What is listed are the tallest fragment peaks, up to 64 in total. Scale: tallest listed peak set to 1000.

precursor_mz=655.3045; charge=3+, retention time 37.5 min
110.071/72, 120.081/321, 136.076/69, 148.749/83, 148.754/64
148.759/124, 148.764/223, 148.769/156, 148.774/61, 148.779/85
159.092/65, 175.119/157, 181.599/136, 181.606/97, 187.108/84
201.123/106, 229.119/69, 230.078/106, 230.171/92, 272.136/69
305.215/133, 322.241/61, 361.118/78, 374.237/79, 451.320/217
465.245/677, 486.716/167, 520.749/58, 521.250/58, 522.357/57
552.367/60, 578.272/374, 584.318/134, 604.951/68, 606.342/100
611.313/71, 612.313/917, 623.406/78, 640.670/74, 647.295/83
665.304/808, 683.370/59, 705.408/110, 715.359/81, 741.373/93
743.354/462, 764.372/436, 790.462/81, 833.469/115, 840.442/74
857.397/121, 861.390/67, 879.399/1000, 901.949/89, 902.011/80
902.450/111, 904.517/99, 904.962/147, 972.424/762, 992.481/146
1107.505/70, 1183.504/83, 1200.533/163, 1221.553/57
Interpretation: (tmtpro)-C(cam)FMNDIDVSGTMNR
Probability: 99%
Elemental formula: C74[13C]7H131N21[15N]2O27S3 | Precursor mass error: -0.3 ppm | Share of listed intensity explained: 69% | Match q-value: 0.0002 | Source protein: Heat shock 70 kDa protein 4 (Hspa4, Q61316) | Protein positions: 290-303 | Observed mass: 1962.892 Da | Order not shown by the fragments: T11-N13
Fragment matches: [(175.119, "y1 +R"), (521.250, "y4 +TMN"), (578.272, "y5 +G"), (665.304, "y6 +S"), (764.372, "y7 +V"), (879.399, "y8 +D"), (992.481, "y9 +I"), (1107.505, "y10 +D"), (1221.553, "y11 +N"), (465.245, "b1 +(tmtpro)-C(cam)"), (612.313, "b2 +F"), (743.354, "b3 +M"), (857.397, "b4 +N"), (972.424, "b5 +D"), (1200.533, "b7 +ID"), (272.136, "y2-NH3"), (647.295, "y6-H2O"), (861.390, "y8-H2O"), (1183.504, "b7-NH3"), (584.318, "a2"), (715.359, "a3"), (187.108, "internal VS"), (201.123, "internal DI-CO"), (229.119, "internal DI"), (230.078, "internal ND"), (361.118, "internal MND"), (120.081, "Imm-F"), (305.215, "cleaved tag")]

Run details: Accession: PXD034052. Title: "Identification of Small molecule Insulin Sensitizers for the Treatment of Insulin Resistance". The sample originates from Mus musculus. Conditions of this sample: multiplex: pooled TMTpro-16plex channels of mixed experimental conditions. Digestion: trypsin. The fragmentation method was HCD, and the measurements were made on Orbitrap Eclipse.